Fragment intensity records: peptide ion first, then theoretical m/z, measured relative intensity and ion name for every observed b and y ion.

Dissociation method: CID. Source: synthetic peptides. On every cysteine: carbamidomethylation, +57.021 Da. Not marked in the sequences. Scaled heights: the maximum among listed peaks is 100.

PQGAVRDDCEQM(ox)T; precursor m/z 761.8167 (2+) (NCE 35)
226.119	5	b2
267.101	6	y2
283.140	3	b3
354.177	5	b4
395.159	5	y3
453.246	4	b5
524.202	1	y4
564.741	8	b10^2
585.232	1	y9^2
609.347	9	b6
620.750	4	y10^2
628.770	28	b11^2
649.261	5	y11^2
684.233	24	y5
702.288	100	b12^2
713.290	8	y12^2
724.374	26	b7
799.260	4	y6
839.401	40	b8
914.287	1	y7
999.431	7	b9
1070.388	14	y8
1128.474	33	b10
1169.456	8	y9
1240.493	5	y10
1256.532	33	b11
1297.515	27	y11

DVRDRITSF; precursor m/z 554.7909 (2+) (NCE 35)
253.118	2	y2
371.204	2	b3
428.735	3	b7^2
447.743	2	y7^2
472.251	3	b8^2
486.231	4	b4
497.277	100	y8^2
623.351	6	y5
738.378	3	y6

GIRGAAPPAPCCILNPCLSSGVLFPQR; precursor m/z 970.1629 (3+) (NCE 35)
400.230	26	y3
455.272	4	b5
526.310	17	b6
547.299	30	y4
604.787	4	b12^2
632.329	4	y11^2
660.383	26	y5
661.329	22	b13^2
680.856	22	y12^2
717.871	22	b14^2
720.415	4	b8
737.877	9	y13^2
759.451	13	y6
774.892	22	b15^2
791.452	35	b9
816.473	22	y7
823.419	17	b16^2
850.961	13	y15^2
888.505	13	b10
903.505	48	y8
930.977	17	y16^2
959.976	26	b18^2
990.537	26	y9
1003.492	13	b19^2
1010.992	9	y17^2
1047.008	9	b20^2
1048.536	4	b11
1059.518	30	y18^2
1075.519	4	b21^2
1103.621	22	y10
1125.053	26	b22^2
1143.563	9	y20^2
1181.595	57	b23^2
1192.090	57	y21^2
1208.566	9	b12
1255.129	100	b24^2
1263.651	13	y11
1291.637	9	y24^2
1303.656	4	b25^2
1360.704	35	y12
1367.685	9	b26^2
1434.734	9	b14
1474.747	13	y13
1548.777	13	b15
1587.831	4	y14

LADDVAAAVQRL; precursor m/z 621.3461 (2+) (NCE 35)
288.203	8	y2
300.155	3	b3
415.182	5	b4
416.262	27	y3
471.772	3	y9^2
514.251	21	b5
515.330	36	y4
529.285	1	y10^2
555.799	100	b11^2
564.804	3	y11^2
585.288	19	b6
586.367	37	y5
656.325	18	b7
657.404	36	y6
727.362	22	b8
728.441	57	y7
826.430	20	b9
827.510	12	y8
942.537	3	y9
954.489	10	b10
1057.564	6	y10